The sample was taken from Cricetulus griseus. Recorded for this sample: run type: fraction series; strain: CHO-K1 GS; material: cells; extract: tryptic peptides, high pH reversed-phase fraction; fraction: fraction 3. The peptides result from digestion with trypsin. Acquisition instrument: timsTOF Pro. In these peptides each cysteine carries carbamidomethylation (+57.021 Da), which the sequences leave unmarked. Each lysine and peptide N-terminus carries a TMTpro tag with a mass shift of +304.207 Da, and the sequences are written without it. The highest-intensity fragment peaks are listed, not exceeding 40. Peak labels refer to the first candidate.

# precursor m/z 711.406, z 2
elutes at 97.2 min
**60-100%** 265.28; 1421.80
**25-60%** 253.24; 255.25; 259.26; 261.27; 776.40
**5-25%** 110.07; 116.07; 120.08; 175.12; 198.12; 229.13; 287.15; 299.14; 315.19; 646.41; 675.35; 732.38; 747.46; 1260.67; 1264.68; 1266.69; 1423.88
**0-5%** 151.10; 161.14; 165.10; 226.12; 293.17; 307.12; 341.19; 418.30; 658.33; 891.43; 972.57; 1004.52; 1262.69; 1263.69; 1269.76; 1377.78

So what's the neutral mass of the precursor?
1420.797 Da = 2 × (m/z − 1.00728).

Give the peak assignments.
mz,ion
120.08,F immonium
175.12,y1
418.30,b1
646.41,b3
658.33,y5-NH3
675.35,y5
747.46,b4
776.40,y6
891.43,y7
972.57,b6
1004.52,y8
1421.80,p

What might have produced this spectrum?
IIDTPQFQR 99%

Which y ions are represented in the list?
y1, y5, y6, y7 and y8.